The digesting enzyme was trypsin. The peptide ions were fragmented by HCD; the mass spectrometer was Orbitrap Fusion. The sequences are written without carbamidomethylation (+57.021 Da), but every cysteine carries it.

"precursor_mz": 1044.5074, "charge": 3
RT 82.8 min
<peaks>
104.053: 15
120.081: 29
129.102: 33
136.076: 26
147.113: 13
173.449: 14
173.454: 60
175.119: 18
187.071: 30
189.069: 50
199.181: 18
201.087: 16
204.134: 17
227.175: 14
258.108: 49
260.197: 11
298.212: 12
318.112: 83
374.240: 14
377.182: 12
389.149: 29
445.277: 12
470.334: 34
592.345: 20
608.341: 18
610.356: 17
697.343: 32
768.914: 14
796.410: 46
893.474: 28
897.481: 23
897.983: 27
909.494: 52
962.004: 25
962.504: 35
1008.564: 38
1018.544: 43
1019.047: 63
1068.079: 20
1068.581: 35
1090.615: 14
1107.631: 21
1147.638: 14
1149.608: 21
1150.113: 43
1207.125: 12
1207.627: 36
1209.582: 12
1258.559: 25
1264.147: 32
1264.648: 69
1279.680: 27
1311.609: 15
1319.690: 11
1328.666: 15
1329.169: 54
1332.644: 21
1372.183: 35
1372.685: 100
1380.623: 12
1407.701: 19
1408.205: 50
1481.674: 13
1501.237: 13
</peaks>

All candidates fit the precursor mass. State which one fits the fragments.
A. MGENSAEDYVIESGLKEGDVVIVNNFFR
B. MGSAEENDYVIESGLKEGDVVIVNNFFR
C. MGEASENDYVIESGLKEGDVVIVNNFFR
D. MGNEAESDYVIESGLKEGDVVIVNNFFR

It is C, MGEASENDYVIESGLKEGDVVIVNNFFR. Number of matched b and y ions: 17 for A, 17 for B, 21 for C and 15 for D.

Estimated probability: 99%
Ions assigned: 104.053 is immonium M | 120.081 is immonium F | 136.076 is immonium Y | 175.119 is y1 | 187.071 is int(GE) | 189.069 is b2 | 201.087 is int(EA) | 258.108 is int(GEA) | 318.112 is b3 | 389.149 is b4 | 697.343 is y5 | 768.914 is y13++ | 796.410 is y6 | 897.481 is y16++ | 897.983 is y16++ 13C | 909.494 is y7 | 962.004 is y17++ | 962.504 is y17++ 13C | 1008.564 is y8 | 1018.544 is y18++ | 1019.047 is y18++ 13C | 1068.079 is y19++ | 1068.581 is y19++ 13C | 1107.631 is y9 | 1149.608 is y20++ | 1150.113 is y20++ 13C | 1207.125 is y21++ | 1209.582 is b23-NH3++ | 1264.147 is y22++ | 1264.648 is y22++ 13C | 1279.680 is y11 | 1328.666 is y23++ | 1372.183 is y24++ | 1372.685 is y24++ 13C | 1407.701 is y25++ | 1408.205 is y25++ 13C